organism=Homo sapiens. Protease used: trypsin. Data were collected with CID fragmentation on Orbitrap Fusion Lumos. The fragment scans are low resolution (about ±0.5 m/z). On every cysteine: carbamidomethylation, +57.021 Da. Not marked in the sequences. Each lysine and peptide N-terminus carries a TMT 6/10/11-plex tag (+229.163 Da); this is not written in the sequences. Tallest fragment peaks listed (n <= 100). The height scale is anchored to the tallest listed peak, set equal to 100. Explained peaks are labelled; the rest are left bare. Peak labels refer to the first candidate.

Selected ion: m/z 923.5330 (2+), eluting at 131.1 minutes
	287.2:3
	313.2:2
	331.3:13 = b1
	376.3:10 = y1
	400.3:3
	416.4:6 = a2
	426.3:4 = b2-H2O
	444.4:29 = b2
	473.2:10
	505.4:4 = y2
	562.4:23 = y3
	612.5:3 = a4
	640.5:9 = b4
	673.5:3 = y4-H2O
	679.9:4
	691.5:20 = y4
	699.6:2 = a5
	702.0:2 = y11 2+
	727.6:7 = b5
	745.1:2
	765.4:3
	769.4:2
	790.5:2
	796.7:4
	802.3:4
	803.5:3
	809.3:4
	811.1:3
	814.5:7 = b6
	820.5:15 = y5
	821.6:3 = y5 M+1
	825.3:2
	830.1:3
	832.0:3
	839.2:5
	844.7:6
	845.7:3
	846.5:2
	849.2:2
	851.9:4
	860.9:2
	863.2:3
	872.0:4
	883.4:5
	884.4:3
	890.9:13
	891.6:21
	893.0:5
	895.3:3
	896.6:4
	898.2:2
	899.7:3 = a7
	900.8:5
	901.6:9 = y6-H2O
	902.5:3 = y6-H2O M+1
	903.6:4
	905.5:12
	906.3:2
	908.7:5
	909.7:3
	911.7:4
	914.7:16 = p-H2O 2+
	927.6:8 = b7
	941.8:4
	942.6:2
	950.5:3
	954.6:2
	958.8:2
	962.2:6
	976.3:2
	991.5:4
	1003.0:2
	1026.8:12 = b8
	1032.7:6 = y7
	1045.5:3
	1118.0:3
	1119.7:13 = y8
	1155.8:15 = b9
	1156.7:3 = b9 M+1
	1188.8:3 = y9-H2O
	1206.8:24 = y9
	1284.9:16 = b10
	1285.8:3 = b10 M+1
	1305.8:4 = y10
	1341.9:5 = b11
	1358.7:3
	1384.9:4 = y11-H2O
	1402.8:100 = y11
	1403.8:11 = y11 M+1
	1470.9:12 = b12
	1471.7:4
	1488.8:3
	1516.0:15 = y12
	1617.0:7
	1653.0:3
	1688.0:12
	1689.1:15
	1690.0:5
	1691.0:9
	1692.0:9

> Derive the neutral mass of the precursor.
With 1.00728 as the proton mass, (m/z − 1.00728) × 2 = 1845.051 Da.

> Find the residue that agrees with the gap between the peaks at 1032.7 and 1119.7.
The gap is 87.0, which matches serine (S), residue mass 87.0.

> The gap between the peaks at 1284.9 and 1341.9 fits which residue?
Gap: 57.0 | Match: glycine (G) | Residue mass: 57.0

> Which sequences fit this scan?
TLPVSSLVEEGEK
Reliability: 0.99

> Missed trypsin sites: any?
Missed sites: 0.

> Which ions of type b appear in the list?
b1, b2, b4, b5, b6, b7, b8, b9, b10, b11 and b12.

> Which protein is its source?
DmX-like protein 1 (DMXL1, Q9Y485), residues 2376 to 2388.

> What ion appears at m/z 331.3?
The peak at m/z 331.3 is assigned to b1, which represents the first residue (T), charge 1+.